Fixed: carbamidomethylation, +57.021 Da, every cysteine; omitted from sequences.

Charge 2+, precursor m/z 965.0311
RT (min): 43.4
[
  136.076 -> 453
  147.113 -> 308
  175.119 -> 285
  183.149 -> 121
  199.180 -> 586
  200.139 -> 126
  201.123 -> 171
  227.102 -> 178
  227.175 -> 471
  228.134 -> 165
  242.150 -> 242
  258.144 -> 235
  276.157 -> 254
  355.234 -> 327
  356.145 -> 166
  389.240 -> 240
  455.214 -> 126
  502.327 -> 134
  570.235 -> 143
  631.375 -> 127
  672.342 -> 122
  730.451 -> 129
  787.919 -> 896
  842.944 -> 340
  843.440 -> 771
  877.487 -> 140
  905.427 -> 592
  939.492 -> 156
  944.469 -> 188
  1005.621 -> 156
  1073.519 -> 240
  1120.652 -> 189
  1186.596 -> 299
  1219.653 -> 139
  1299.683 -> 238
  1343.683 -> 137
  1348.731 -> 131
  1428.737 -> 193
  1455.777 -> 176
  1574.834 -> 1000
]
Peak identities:
147.113	y1
199.180	a2
227.102	int PE
227.175	b2
242.150	int LQ
258.144	y2-H2O
276.157	y2
355.234	b3
356.145	int PEE
389.240	y3
455.214	int PEEV
502.327	y4
787.919	y13²⁺
842.944	y14-H2O²⁺
843.440	y14-NH3²⁺
1348.731	y11
1574.834	y13
Candidate sequences:
  ILQPEEVDKFVEIIEK (very high)
PTMs: none | Matched intensity: 58% | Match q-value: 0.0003 | Protein: Proteasome subunit alpha type (pdam_00017380, A0A3M6UKC8) | Protein positions: 222-237 | Neutral mass: 1928.048 Da | Order taken from the database: P4-E5, E6-E12

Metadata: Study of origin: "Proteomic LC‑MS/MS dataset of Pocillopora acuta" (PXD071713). This one is from Pocillopora acuta. Recorded for this sample: material: whole larvae (pool of 10); time: stage 4 settler. The sample was digested using trypsin. Fragmentation was carried out by HCD, with Q Exactive HF as the instrument.